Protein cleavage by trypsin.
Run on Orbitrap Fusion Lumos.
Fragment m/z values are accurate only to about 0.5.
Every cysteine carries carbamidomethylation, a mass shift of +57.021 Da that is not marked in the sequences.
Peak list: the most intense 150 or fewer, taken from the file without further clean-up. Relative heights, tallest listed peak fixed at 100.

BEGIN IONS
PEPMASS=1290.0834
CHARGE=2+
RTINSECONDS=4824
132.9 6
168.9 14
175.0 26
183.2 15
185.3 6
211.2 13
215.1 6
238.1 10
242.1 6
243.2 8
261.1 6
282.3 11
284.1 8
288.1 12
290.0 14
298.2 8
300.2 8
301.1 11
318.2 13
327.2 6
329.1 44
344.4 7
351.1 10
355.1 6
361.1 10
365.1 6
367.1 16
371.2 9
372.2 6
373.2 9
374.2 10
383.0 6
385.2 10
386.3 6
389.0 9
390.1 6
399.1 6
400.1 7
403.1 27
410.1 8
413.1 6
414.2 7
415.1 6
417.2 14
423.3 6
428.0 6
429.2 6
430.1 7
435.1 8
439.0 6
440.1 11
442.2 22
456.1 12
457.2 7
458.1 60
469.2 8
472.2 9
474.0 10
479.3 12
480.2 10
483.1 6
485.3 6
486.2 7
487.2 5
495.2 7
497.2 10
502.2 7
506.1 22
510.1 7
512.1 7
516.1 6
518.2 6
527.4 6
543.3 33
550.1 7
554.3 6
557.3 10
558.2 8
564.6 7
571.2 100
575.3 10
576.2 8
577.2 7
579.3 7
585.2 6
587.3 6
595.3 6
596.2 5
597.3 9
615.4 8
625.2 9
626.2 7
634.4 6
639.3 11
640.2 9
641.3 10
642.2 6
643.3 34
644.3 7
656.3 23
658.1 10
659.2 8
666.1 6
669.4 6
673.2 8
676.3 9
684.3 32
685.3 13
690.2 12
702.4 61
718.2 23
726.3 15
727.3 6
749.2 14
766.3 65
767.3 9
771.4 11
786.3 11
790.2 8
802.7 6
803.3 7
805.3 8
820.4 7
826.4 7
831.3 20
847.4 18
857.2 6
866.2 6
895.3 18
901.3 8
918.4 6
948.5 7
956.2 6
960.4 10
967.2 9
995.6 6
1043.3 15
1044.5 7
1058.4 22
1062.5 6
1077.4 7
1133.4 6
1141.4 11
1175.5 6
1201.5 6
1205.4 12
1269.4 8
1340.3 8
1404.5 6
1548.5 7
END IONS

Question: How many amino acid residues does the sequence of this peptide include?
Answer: It contains 21 residues.

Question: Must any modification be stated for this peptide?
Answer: Yes. To report: oxidation on M13 and oxidation on M19.

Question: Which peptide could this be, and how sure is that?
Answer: IPACELFETNAQM[Oxidation]YEPYAM[Oxidation]IR
Confidence: high

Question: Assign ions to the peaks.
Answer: 175.0 (y1), 183.2 (a2), 211.2 (b2), 288.1 (y2), 417.2 (y3-H2O), 435.1 (y3), 442.2 (b4), 506.1 (y4), 543.3 (a5), 571.2 (b5), 656.3 (a6), 684.3 (b6), 685.3 (b6 13C), 766.3 (y6), 767.3 (y6 13C), 803.3 (a7), 831.3 (b7), 895.3 (y7), 960.4 (b8), 1058.4 (y8), 1175.5 (b10), 1205.4 (y9), 1404.5 (y11)

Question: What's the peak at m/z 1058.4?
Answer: Identity of m/z 1058.4: y8 - the last 8 residues (YEPYAMIR), charge 1+.